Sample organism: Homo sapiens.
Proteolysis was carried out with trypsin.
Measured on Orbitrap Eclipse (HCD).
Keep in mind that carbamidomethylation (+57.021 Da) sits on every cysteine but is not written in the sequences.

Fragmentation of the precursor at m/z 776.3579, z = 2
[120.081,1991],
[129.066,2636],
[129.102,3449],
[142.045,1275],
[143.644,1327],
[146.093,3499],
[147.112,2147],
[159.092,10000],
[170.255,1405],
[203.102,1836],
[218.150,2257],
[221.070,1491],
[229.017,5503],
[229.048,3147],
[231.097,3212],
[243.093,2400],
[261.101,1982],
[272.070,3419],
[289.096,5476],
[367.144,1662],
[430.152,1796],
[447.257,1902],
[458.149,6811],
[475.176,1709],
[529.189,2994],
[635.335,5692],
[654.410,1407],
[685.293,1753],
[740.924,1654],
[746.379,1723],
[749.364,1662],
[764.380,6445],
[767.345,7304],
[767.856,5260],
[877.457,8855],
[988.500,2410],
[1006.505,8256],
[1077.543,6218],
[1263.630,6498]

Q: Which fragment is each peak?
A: y1 +K at 147.112 | y2 +A at 218.150 | y4 +TQ at 447.257 | y6 +ST at 635.335 | y7 +E at 764.380 | y8 +L at 877.457 | y9 +E at 1006.505 | y10 +A at 1077.543 | y11 +W at 1263.630 | b2 +QC at 289.096 | b3 +W at 475.176 | y1-18 at 129.102 | y9-18 at 988.500 | b2-17 at 272.070 | b3-17 at 458.149 | b4-17 at 529.189 | a2 at 261.101 | internal TT at 203.102 | W immonium at 159.092

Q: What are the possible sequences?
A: QCWAELESTTQAK, 99%

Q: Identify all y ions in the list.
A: y1, y2, y4, y6, y7, y8, y9, y10 and y11.